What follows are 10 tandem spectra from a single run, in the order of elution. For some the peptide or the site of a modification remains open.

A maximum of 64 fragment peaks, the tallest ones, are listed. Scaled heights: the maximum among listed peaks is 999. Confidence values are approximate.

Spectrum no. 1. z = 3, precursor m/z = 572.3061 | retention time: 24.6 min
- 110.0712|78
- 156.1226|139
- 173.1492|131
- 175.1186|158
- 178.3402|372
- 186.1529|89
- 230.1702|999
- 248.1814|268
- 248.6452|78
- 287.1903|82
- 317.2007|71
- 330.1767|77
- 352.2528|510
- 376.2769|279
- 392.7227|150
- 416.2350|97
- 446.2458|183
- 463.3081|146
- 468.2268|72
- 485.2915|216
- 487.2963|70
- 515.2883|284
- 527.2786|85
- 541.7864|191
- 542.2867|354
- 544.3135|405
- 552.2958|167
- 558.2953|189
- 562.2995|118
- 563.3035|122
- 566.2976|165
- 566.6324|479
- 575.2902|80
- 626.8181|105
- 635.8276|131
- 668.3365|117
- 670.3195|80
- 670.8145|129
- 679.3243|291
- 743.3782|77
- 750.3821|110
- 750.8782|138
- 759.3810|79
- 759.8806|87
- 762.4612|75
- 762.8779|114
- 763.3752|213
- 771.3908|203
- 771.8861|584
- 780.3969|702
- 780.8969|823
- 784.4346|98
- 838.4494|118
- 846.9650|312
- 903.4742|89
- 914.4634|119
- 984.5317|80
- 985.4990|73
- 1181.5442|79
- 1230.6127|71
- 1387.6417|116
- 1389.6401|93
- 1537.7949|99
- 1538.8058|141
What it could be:
1. [+229.1629]-SEERAEVAESK[+229.1629], carrying a sodium ion in place of a proton (+21.982 Da) at an undetermined site	fairly high, 90%
Taxon: Homo sapiens
Ion assignments: 376.2769 (y(1) +K[+229.1629]); 463.3081 (y(2) +S); 784.4346 (y(5) +VAE[+21.9819]); 392.7227 (y(5)^2+); 984.5317 (y(7) +AE); 317.2007 (b(1) +[+229.1629]-S); 446.2458 (b(2) +E); 575.2902 (b(3) +E); 670.3195 (b(10)^2+); 668.3365 (y(4)-NH3); 562.2995 (y(8)-NH3^2+); 626.8181 (y(9)-NH3^2+); 542.2867 (b(8)-H2O^2+); 566.2976 (precursor-H2O^3+); 566.6324 (precursor-NH3^3+); 230.1702 (whole tag)

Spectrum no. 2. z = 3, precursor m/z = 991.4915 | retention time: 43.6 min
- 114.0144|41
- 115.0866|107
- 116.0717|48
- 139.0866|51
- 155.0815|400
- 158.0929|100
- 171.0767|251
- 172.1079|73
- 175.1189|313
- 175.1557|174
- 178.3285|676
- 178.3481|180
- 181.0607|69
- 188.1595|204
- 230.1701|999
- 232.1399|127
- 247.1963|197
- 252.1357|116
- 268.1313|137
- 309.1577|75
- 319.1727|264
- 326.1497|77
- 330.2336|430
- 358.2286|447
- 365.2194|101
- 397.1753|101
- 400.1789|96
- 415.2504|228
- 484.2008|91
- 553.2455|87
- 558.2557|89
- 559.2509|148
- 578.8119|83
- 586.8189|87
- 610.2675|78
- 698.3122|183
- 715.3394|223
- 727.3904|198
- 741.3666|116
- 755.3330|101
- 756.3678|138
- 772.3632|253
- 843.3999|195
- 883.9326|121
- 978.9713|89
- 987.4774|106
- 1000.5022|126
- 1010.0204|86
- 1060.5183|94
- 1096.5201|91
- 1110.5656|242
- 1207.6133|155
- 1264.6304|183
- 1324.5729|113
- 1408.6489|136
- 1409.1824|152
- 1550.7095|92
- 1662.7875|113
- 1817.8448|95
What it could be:
1. [+229.1629]-QGPSGASGERGPP[+15.9949]GPMGPPGLAGPP[+15.9949]GESGR	very low, 30%
Ion assignments: 175.1189 (y(1) +R); 232.1399 (y(2) +G); 319.1727 (y(3) +S); 715.3394 (y(7)); 772.3632 (y(8) +G); 843.3999 (y(9) +A); 1110.5656 (y(12) +PGL); 1207.6133 (y(13) +P); 1264.6304 (y(14) +G); 1662.7875 (y(18)); 358.2286 (b(1) +[+229.1629]-Q); 415.2504 (b(2) +G); 727.3904 (b(6)); 1000.5022 (b(9) +SGE); 158.0929 (y(1)-NH3); 698.3122 (y(7)-NH3); 755.3330 (y(8)-NH3); 330.2336 (a(1)); 252.1357 (GPP internal); 268.1313 (GPP[+15.9949] internal); 309.1577 (GPPG internal); 365.2194 (PPGL internal); 397.1753 (PP[+15.9949]GE internal); 484.2008 (PP[+15.9949]GES internal); 553.2455 (PP[+15.9949]GPMG internal); 230.1701 (whole tag)

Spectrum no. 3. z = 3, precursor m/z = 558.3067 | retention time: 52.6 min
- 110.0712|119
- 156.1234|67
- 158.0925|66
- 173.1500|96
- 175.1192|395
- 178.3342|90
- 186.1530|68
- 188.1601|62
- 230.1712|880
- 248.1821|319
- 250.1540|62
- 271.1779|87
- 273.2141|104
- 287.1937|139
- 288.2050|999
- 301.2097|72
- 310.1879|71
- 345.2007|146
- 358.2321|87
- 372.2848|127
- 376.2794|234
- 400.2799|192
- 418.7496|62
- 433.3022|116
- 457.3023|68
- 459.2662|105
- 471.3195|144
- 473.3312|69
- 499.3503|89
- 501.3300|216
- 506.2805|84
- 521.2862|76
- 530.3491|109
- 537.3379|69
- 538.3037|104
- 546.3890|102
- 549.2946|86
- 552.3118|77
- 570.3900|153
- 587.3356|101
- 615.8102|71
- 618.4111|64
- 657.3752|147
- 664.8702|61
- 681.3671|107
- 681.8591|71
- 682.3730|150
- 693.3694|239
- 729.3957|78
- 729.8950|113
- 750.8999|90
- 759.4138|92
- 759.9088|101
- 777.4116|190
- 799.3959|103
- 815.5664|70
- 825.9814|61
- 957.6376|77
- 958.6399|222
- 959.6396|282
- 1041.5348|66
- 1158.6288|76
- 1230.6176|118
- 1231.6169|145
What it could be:
1. [+229.1629]-DGFIDK[+229.1629]NDLR, carrying a sodium ion in place of a proton (+21.982 Da) at an undetermined site	fairly high, 90%
Taxon: Homo sapiens
Ion assignments: 175.1192 (y(1) +R); 288.2050 (y(2) +L); 506.2805 (y(6)^2+); 664.8702 (y(9)^2+ +GFI); 345.2007 (b(1) +[+229.1629]-D); 549.2946 (b(3) +GF); 777.4116 (b(5) +ID); 693.3694 (b(8)^2+ +K[+229.1629]ND[+21.9819]); 158.0925 (y(1)-NH3); 271.1779 (y(2)-NH3); 552.3118 (precursor-H2O^3+); 230.1712 (whole tag)

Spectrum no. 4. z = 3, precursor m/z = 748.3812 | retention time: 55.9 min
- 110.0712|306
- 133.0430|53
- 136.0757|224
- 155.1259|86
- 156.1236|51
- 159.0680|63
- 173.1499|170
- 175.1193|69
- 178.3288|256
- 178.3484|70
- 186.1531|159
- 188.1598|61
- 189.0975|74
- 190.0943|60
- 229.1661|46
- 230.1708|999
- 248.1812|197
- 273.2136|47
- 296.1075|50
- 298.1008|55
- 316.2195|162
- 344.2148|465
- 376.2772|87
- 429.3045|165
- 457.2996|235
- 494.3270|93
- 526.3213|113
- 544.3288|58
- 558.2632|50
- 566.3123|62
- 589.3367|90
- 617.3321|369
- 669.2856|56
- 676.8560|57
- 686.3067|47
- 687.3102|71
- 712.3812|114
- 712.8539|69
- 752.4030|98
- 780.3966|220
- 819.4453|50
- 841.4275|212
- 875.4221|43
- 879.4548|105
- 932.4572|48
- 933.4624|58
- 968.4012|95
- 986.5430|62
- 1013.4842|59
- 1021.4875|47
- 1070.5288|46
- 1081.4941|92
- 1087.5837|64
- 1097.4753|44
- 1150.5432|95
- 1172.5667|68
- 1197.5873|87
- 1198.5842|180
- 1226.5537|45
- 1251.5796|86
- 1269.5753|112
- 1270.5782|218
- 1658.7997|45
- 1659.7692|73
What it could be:
1. [+229.1629]-NIC[+57.0215]YVITHGDAK[+229.1629]DQE with a sodium ion in place of a proton (+21.982 Da); the site is not settled	fairly high, 90%
Taxon: Homo sapiens
Ion assignments: 298.1008 (y(2) +QE[+21.9819]); 841.4275 (y(5) +AK[+229.1629]D); 1013.4842 (y(7) +GD); 1150.5432 (y(8) +H); 1251.5796 (y(9) +T); 344.2148 (b(1) +[+229.1629]-N); 457.2996 (b(2) +I); 617.3321 (b(3) +C[+57.0215]); 780.3966 (b(4) +Y); 879.4548 (b(5) +V); 316.2195 (a(1)); 429.3045 (a(2)); 589.3367 (a(3)); 752.4030 (a(4)); 544.3288 (DAK[+229.1629] internal); 110.0712 (immonium H); 133.0430 (immonium C(cam)); 136.0757 (immonium Y); 230.1708 (whole tag)

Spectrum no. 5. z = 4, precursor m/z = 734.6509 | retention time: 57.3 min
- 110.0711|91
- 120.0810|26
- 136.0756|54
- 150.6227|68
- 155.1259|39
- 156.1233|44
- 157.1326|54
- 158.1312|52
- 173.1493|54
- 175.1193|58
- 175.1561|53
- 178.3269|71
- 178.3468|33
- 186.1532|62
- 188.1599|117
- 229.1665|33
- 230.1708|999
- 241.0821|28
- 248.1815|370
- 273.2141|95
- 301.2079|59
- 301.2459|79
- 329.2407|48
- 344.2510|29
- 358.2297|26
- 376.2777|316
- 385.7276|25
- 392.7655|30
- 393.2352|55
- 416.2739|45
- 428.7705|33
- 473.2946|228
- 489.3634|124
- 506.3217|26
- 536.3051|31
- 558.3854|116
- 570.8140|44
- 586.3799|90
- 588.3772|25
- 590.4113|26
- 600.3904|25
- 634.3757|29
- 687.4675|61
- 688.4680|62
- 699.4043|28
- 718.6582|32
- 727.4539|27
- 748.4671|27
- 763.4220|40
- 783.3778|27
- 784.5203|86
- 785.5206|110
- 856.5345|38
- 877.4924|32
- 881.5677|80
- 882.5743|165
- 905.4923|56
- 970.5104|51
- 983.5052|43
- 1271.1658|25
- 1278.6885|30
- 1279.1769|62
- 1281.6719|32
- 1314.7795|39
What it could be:
1. [+229.1629]-AM[+15.9949]K[+229.1629]DEEK[+229.1629]MELQEMQLK[+229.1629] + a sodium ion in place of a proton (+21.982 Da) (site open)	very low, 15%
2. [+229.1629]-AM[+15.9949]K[+229.1629]DEEK[+229.1629]MEIQEMQLK[+229.1629] and a sodium ion in place of a proton (+21.982 Da), position not fixed by the fragments	very low, 15%
3. [+229.1629]-AMK[+229.1629]DEEK[+229.1629]M[+15.9949]ELQEMQLK[+229.1629] with a sodium ion in place of a proton (+21.982 Da); the site is not settled	very low, 10%
Ion assignments (top candidate): 376.2777 (y(1) +K[+229.1629]); 489.3634 (y(2) +L); 748.4671 (y(4) +MQ); 570.8140 (y(7)^2+ +LQE[+21.9819]); 301.2079 (b(1) +[+229.1629]-A); 600.3904 (y(3)-NH3); 856.5345 (b(4)-CH4SO); 273.2141 (a(1)); 230.1708 (whole tag)

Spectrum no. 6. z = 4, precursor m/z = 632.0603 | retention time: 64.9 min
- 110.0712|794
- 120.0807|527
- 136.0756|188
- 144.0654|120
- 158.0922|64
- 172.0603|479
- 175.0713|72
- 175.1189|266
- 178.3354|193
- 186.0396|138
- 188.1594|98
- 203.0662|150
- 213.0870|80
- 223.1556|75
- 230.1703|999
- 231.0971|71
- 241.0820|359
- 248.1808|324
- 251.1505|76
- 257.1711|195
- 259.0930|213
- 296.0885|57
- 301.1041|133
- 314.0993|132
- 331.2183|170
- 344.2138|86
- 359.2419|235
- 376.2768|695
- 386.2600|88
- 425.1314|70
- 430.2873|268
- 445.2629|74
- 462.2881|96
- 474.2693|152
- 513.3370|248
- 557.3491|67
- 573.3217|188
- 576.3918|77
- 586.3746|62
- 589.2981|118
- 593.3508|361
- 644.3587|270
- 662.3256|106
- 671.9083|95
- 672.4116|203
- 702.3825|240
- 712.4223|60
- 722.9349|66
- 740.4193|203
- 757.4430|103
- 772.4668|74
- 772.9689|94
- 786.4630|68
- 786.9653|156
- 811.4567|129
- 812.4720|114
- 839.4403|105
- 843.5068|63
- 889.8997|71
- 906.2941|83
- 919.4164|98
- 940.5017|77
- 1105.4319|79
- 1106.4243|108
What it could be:
1. [+229.1629]-TVYFAEEVQC[+57.0215]EGNSFHK[+229.1629] with a sodium ion in place of a proton (+21.982 Da); the site is not settled	fairly high, 90%
Taxon: Homo sapiens
Ion assignments: 376.2768 (y(1) +K[+229.1629]); 513.3370 (y(2) +H); 257.1711 (y(2)^2+); 331.2183 (b(1) +[+229.1629]-T); 430.2873 (b(2) +V); 593.3508 (b(3) +Y); 740.4193 (b(4) +F); 811.4567 (b(5) +A); 940.5017 (b(6) +E); 712.4223 (a(4)); 110.0712 (immonium H); 120.0807 (immonium F); 136.0756 (immonium Y); 230.1703 (whole tag)

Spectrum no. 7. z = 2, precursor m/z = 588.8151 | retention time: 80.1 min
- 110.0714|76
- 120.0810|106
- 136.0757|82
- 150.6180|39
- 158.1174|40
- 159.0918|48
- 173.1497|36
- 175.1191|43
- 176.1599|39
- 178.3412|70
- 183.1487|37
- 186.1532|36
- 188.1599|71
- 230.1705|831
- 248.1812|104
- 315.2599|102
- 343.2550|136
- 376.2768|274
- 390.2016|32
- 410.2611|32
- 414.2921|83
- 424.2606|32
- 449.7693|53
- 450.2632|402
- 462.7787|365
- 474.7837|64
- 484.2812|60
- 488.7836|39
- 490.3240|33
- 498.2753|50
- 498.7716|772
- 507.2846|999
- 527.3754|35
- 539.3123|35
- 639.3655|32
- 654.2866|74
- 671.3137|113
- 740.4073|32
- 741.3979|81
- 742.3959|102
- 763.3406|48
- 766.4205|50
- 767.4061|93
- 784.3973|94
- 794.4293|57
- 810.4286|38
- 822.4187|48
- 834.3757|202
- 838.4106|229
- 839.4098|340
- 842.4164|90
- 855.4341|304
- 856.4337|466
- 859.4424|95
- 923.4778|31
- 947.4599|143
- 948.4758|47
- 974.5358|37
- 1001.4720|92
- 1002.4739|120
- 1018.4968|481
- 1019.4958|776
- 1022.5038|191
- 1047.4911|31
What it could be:
1. [+229.1629]-IIFDDFR, carrying a sodium ion in place of a proton (+21.982 Da) at an undetermined site	very low, 25%
Ion assignments: 175.1191 (y(1) +R); 834.3757 (y(6)); 343.2550 (b(1) +[+229.1629]-I); 740.4073 (b(4) +IFD[+21.9819]); 855.4341 (b(5) +D); 315.2599 (a(1)); 120.0810 (immonium F); 230.1705 (whole tag)

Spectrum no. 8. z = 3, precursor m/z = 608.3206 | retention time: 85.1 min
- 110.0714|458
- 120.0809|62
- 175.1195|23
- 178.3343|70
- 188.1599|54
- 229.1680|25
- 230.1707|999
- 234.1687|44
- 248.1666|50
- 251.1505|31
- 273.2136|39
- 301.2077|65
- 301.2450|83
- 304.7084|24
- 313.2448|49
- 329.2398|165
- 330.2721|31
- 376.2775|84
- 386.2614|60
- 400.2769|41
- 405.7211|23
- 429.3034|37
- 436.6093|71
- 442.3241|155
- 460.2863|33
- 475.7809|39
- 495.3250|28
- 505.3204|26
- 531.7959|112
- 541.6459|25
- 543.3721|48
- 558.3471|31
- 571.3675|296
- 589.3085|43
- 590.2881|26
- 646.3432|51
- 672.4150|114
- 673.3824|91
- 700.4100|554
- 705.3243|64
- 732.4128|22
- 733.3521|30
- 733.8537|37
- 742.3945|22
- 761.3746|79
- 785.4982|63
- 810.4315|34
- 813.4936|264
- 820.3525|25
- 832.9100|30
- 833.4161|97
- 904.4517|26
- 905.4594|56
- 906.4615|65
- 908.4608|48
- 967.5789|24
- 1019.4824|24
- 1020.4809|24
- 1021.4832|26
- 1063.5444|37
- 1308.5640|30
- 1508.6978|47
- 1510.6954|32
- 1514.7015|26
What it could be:
1. [+229.1629]-AVMDDFAAFVEK[+229.1629] with a sodium ion in place of a proton (+21.982 Da) (unlocalised)	very low, 30%
Ion assignments: 376.2775 (y(1) +K[+229.1629]); 531.7959 (y(7)^2+); 589.3085 (y(8)^2+ +D); 301.2077 (b(1) +[+229.1629]-A); 400.2769 (b(2) +V); 646.3432 (b(4) +MD); 761.3746 (b(5) +D); 273.2136 (a(1)); 120.0809 (immonium F); 230.1707 (whole tag)

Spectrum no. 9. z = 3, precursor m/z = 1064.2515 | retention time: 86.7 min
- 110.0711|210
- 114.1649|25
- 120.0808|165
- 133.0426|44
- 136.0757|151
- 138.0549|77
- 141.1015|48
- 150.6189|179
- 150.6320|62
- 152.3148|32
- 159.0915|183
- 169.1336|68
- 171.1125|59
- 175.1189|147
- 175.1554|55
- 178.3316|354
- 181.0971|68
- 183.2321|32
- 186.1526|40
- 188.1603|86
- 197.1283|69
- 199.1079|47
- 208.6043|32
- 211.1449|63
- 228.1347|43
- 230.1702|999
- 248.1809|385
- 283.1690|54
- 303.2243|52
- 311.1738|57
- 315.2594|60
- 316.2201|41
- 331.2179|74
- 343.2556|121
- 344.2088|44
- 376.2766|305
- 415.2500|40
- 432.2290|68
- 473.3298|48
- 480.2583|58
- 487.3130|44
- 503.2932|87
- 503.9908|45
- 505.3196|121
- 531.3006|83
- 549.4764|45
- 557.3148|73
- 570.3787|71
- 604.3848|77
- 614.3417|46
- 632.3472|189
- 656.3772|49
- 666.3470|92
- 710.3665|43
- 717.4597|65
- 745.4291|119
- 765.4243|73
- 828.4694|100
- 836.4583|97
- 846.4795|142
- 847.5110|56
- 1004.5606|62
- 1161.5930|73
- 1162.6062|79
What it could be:
1. [+229.1629]-DSVTITWEIPTIDGGAPVNNYIVEK[+229.1629] picked at isotope +1	fairly high, 85%
Elemental formula: C139[13C]8H231N31[15N]2O45; Calculated mass: 3188.7011 Da; Share of listed intensity explained: 42%; Bond coverage: 9 of 24; Taxon: Homo sapiens
Ion assignments: 376.2766 (y(1) +K[+229.1629]); 505.3196 (y(2) +E); 604.3848 (y(3) +V); 432.2290 (b(2) +[+229.1629]-DS); 531.3006 (b(3) +V); 632.3472 (b(4) +T); 745.4291 (b(5) +I); 846.4795 (b(6) +T); 1161.5930 (b(8) +WE); 487.3130 (y(2)-H2O); 614.3417 (b(4)-H2O); 828.4694 (b(6)-H2O); 311.1738 (PVN internal); 136.0757 (immonium Y); 159.0915 (immonium W); 230.1702 (whole tag); 1162.6062 (b(8) isotope)

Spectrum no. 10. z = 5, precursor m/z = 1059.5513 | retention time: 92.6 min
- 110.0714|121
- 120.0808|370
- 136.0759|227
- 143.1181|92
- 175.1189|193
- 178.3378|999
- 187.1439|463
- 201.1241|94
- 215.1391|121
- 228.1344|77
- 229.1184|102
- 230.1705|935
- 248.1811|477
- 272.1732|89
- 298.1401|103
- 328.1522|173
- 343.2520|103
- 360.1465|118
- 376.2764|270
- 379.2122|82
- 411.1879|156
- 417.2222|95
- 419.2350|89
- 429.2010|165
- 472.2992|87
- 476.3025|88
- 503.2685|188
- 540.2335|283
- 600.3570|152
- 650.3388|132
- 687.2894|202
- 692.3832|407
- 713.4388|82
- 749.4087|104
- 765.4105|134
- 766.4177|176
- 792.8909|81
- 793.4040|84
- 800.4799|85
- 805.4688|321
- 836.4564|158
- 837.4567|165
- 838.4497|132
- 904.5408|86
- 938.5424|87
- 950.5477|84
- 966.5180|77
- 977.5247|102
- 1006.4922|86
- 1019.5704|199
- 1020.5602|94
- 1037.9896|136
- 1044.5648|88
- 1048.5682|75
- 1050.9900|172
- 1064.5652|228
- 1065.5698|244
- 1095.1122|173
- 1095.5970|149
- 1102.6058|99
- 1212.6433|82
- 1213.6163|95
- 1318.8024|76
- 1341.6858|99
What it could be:
1. [+229.1629]-FVSEIVDTVYEDGDSIQVGLVQYNSDPTDEFFLK[+229.1629]DFSTK[+229.1629]R picked at isotope +3	low, 55%
Ion assignments: 175.1189 (y(1) +R); 800.4799 (y(9)^2+); 938.5424 (y(11)^2+ +EF); 1095.1122 (y(14)^2+ +PTD); 476.3025 (b(2) +[+229.1629]-FV); 692.3832 (b(4) +SE); 805.4688 (b(5) +I); 904.5408 (b(6) +V); 1019.5704 (b(7) +D); 1102.6058 (b(8)-H2O); 120.0808 (immonium F); 136.0759 (immonium Y); 230.1705 (whole tag)

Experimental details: This sample is of Homo sapiens origin. The study screens proteins in lower extremity arteries from patients with type 2 diabetes and from non-diabetic controls to find therapeutic targets for diabetic vascular complications. Three diabetic and three control artery samples, obtained at amputation, were labelled with a 6-plex TMT and measured together in repeated injections. Sample details: material: lower extremity artery. Proteolysis: trypsin. Tandem mass spectra were obtained on TripleTOF 5600 by means of HCD fragmentation.